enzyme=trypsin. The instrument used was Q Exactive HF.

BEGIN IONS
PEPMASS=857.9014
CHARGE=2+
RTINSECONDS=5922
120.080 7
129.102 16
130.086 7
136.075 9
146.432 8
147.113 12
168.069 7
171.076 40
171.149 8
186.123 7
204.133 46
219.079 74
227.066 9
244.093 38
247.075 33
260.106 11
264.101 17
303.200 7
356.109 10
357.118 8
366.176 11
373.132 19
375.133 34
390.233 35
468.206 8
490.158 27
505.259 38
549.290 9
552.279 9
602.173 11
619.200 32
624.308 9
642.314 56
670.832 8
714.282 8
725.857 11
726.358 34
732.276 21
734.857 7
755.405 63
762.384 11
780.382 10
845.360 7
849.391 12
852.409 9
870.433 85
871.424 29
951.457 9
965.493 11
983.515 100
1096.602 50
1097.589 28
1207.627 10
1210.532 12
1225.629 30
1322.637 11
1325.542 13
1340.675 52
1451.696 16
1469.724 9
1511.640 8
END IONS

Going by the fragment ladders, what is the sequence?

From precursor m/z 857.9014 and charge 2+, the neutral mass comes to 1713.788 Da.

y series, C-terminal end first, starting from the mass of water plus a proton (19.018):
y1 147.113: +128.095 = K
y2 204.133: +57.020 = G
y3 303.200: +99.067 = V
y4 390.233: +87.033 = S
y5 505.259: +115.026 = D
y6 642.314: +137.055 = H
y7 755.405: +113.091 = L/I
y8 870.433: +115.028 = D
y9 983.515: +113.082 = L/I
y10 1096.602: +113.087 = L/I
y11 1225.629: +129.027 = E
y12 1340.675: +115.046 = D
MH+ exceeds the last y ion by 374.12, corresponding to an unread stretch

Series: b; read from: N-terminus; start: a proton (1.007):
b2 247.075: +246.068 = perhaps D + M (order unknown)
b3 375.133: +128.058 = Q
b4 490.158: +115.025 = D
b5 619.200: +129.042 = E
b6 732.276: +113.076 = L/I
b7 845.360: +113.084 = L/I
b? 1210.532: +365.172 = an unread stretch
b? 1325.542: +115.010 = D
b? 1511.640: +186.098 = perhaps W, or S + V (order unknown)
Gap from the last b ion to MH+ - H2O: 185.14 = an unread stretch

The steps fix [246.068 Da]QDELLDLHDSVGK, where a mass stands for residues that they leave open. L is written for L/I.

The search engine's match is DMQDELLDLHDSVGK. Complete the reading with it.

Gap 246.068 -> DM (246.067)
Total: 1713.788 Da calculated, 1713.788 Da from the precursor.

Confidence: 0.99
Interpreted peaks: 129.102 -> y1-H2O, 130.086 -> y1-NH3, 147.113 -> y1, 186.123 -> y2-H2O, 204.133 -> y2, 219.079 -> a2, 244.093 -> internal QD, 247.075 -> b2, 260.106 -> internal MQ, 303.200 -> y3, 357.118 -> b3-H2O, 366.176 -> internal DLH, 373.132 -> internal QDE, 375.133 -> b3, 390.233 -> y4, 490.158 -> b4, 505.259 -> y5, 602.173 -> b5-NH3, 619.200 -> b5, 624.308 -> y6-H2O, 642.314 -> y6, 670.832 -> y12++, 714.282 -> b6-H2O, 725.857 -> y13-H2O++, 726.358 -> y13-NH3++, 732.276 -> b6, 734.857 -> y13++, 755.405 -> y7, 845.360 -> b7, 849.391 -> precursor-NH3++, 852.409 -> y8-H2O, 870.433 -> y8, 965.493 -> y9-H2O, 983.515 -> y9, 1096.602 -> y10, 1207.627 -> y11-H2O, 1210.532 -> b10, 1225.629 -> y11, 1322.637 -> y12-H2O, 1325.542 -> b11, 1340.675 -> y12, 1451.696 -> y13-NH3, 1511.640 -> b13